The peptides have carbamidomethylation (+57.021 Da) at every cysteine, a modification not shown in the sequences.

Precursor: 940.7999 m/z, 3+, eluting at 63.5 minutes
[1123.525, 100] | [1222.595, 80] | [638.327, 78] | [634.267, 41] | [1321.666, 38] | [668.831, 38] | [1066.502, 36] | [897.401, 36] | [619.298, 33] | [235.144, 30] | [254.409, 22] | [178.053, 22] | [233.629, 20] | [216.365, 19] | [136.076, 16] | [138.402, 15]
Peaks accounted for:
| m/z | ion |
|---|---|
| 1123.525 | y10 |
| 1222.595 | y11 |
| 638.327 | b6 |
| 634.267 | y5 |
| 1321.666 | y12 |
| 668.831 | b12^2 |
| 1066.502 | y9 |
| 619.298 | b11^2 |
| 136.076 | immonium Y |
Sequence: NHSSLVTQQNQVYVVGGLYVDEENK
ID confidence: 90%
Formula: C122H190N34O43
Calculated monoisotopic mass: 2819.3726 Da
Precursor mass error: +1.9 ppm
Intensity explained: 74%
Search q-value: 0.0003
Protein match: Kelch-like protein 41 (Klhl41, A2AUC9)
Location: 336-360

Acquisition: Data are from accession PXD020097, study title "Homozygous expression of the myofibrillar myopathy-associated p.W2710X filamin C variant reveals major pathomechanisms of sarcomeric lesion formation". The sample comes from Mus musculus. The sample: material: soleus muscle fiber sarcoplasm, laser-microdissected; extract: tryptic digest. The peptides come from proteins digested with trypsin. Acquired on Q Exactive.